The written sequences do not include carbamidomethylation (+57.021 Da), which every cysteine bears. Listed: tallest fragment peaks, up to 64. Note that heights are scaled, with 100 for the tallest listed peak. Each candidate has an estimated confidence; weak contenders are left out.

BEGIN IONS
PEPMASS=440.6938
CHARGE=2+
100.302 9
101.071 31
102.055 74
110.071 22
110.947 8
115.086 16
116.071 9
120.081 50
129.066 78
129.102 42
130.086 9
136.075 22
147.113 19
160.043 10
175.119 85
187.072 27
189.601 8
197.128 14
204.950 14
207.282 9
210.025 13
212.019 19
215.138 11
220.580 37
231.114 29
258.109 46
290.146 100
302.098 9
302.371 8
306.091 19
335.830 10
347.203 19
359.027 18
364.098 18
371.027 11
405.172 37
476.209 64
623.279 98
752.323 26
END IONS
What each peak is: 101.071 [a2], 102.055 [imm(E)], 120.081 [imm(F)], 129.066 [b2], 175.119 [y1], 187.072 [internal GE], 258.109 [b3], 290.146 [y2], 302.098 [internal ADD], 405.172 [b4], 476.209 [b5], 623.279 [y5], 752.323 [y6]
Leading candidate: AGEFADDR
Confidence in the match: almost certain, 99%
Other possibilities: none close
Theoretical neutral mass: 879.3723 Da
Precursor error: +0.9 ppm
Intensity explained: 63%
Neutral mass: 879.373 Da
Order taken from the database: A1-G2

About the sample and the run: Proteins were subjected to digestion with trypsin. The data come from Orbitrap Fusion. Note that fragments of known charge are reported as if singly charged.